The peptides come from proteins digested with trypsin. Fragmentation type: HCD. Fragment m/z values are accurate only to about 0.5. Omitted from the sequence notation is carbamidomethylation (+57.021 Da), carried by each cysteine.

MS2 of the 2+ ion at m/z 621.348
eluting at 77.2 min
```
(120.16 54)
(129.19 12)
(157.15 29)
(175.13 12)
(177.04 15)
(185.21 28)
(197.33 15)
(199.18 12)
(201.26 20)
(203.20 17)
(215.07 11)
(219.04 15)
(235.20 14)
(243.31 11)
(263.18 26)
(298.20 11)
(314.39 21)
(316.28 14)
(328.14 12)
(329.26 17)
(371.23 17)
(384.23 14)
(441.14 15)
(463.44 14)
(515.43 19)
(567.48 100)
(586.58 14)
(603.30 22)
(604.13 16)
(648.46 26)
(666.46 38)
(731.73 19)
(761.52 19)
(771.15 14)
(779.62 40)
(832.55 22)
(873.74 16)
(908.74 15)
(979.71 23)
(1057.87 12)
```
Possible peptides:
1) FDAEIVPVPVR | 99%
Mods: none
Elemental formula: C58H92N14O16
Monoisotopic mass: 1240.6816 Da
Bond coverage: 7 of 10
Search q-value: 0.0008
Protein's organism: Deinococcus radiodurans
Neutral mass: 1240.681 Da
Residues whose order the peaks leave open: F1-D2, P7-V8, P9-V10
Labelled peaks: y1+ at 175.13; y3+ at 371.23; y5+ at 567.48; y6+ at 666.46; y7+ at 779.62; y8+ at 908.74; y9+ at 979.71; b2+ at 263.18; y1-H2O+ at 157.15; b3-H2O+ at 316.28; a2+ at 235.20